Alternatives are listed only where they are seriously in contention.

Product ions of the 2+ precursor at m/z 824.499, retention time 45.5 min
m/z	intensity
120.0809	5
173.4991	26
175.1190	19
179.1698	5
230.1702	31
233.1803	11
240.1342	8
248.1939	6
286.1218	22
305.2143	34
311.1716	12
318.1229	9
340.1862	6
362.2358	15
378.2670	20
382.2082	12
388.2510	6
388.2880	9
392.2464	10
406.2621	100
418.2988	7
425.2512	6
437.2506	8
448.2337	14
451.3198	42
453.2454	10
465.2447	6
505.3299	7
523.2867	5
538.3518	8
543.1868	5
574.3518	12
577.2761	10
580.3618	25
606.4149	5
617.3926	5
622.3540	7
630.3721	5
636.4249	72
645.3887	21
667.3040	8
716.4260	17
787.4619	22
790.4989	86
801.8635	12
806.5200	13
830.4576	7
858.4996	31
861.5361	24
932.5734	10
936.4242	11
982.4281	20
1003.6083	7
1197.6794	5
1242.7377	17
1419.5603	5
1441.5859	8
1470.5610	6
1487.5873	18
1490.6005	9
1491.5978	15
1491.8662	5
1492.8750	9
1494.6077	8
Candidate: (+304.21)-TPAAAAAPLEK(+304.21) (prob. 99%)
Mods: a TMTpro tag on the N-terminus and a TMTpro tag on K11
Elemental formula: C62[13C]14H128N14[15N]4O21
Calculated monoisotopic mass: 1646.9853 Da
Backbone bonds with an ion: 8 of 10
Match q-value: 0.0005
Precursor neutral mass: 1646.983 Da
Order not fixed by the main ion series: P2-A3, P8-L9
Fragment ions: 451.3198 y1, 580.3618 y2, 790.4989 y4, 861.5361 y5, 932.5734 y6, 1003.6083 y7, 1242.7377 y10, 406.2621 b1, 574.3518 b3, 645.3887 b4, 716.4260 b5, 787.4619 b6, 858.4996 b7, 1197.6794 b10, 378.2670 a1, 617.3926 a4, 240.1342 PAA internal, 311.1716 PAAA internal, 340.1862 PLE internal, 382.2082 PAAAA internal, 453.2454 PAAAAA internal, 305.2143 whole tag

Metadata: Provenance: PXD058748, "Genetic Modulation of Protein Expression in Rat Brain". The sample was sourced from Rattus norvegicus. Experimental condition: material: whole brain. Cleaved with trypsin. The instrument was Orbitrap Fusion, and the fragmentation method was HCD.